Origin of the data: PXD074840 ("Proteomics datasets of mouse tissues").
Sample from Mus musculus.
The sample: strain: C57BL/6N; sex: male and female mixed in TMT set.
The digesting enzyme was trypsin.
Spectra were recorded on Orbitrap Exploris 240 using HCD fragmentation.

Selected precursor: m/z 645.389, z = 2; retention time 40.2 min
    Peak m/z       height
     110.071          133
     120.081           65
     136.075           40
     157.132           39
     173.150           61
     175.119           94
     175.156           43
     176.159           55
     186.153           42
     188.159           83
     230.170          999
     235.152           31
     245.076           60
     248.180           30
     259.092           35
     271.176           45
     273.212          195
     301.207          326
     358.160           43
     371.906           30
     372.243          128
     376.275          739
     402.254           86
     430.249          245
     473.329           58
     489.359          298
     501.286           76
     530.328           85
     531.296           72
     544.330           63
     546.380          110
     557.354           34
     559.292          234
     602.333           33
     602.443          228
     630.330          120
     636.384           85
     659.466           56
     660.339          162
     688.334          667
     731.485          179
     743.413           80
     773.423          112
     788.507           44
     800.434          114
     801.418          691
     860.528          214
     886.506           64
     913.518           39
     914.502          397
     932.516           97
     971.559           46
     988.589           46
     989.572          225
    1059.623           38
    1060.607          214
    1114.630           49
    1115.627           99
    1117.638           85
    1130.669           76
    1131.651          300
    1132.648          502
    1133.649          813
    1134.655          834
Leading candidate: [TMT6plex]-AEEELIK[TMT6plex]
Certainty: 0.99
Formula: C52[13C]8H102N10[15N]2O18
Calculated mass: 1288.7644 Da
Intensity explained: 55%
Measured neutral mass: 1288.763 Da
Residues the ladder does not order: none
Ion assignments: y1 (376.28), y2 (489.36), y3 (602.44), y4 (731.49), y5 (860.53), y6 (989.57), b1 (301.21), b2 (430.25), b3 (559.29), b4 (688.33), b5 (801.42), b6 (914.50), y6-H2O (971.56), a1 (273.21), a2 (402.25), a3 (531.30), a4 (660.34), a5 (773.42), a6 (886.51), parent-H2O^2 (636.38), int. EE (259.09), tag ion (230.17)